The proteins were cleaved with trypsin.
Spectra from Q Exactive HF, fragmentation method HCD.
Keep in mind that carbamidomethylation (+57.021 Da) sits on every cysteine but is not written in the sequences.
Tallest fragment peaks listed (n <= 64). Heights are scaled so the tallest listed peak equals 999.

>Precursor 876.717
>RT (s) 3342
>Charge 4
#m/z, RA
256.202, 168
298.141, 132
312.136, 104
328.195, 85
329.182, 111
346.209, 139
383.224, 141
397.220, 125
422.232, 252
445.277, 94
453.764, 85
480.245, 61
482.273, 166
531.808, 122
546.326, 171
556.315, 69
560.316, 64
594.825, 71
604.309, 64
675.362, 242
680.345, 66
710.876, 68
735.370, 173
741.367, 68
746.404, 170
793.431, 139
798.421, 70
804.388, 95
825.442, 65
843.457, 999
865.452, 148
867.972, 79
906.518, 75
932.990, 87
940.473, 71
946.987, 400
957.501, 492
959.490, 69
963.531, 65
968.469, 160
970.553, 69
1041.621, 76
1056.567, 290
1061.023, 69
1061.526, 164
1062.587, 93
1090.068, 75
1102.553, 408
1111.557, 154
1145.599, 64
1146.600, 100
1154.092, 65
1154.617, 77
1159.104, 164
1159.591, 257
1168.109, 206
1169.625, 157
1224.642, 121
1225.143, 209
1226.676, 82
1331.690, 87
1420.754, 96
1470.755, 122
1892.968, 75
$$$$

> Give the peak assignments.
y3 +QAK (346.209), y4 +V (445.277), y5 +T (546.326), y6 +E (675.362), y7 +A (746.404), y8 +P (843.457), y8 2+ (422.232), y9 +N (957.501), y10 +V (1056.567), b6 (680.345), b7 +I (793.431), b7 2+ (397.220), b8 +I (906.518), b8 2+ (453.764), b9 +G (963.531), b9 2+ (482.273), b10 2+ +V (531.808), b11 2+ +G (560.316), b14 +SVD (1420.754), b14 2+ (710.876), b17 2+ +ATH (865.452), b18 +Y (1892.968), b18 2+ (946.987), b20 2+ +PM (1061.023), b21 2+ +T (1111.557), b21 3+ (741.367), b22 2+ +L (1168.109), b23 2+ +I (1224.642), y3-H2O (328.195), y3-NH3 (329.182), y8-H2O (825.442), y9-NH3 (940.473), b12-H2O 2+ (594.825), b21-H2O 2+ (1102.553), b22-H2O 2+ (1159.104), b22-NH3 2+ (1159.591), b28-H2O 2+ (1470.755), internal PAE (298.141), internal PMTLI (556.315), b20 2+ isotope (1061.526), b23 2+ isotope (1225.143)

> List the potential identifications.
{"LTDRHGIIGVGSVDATHYPMTLIVNPAETVQAK": "99%"}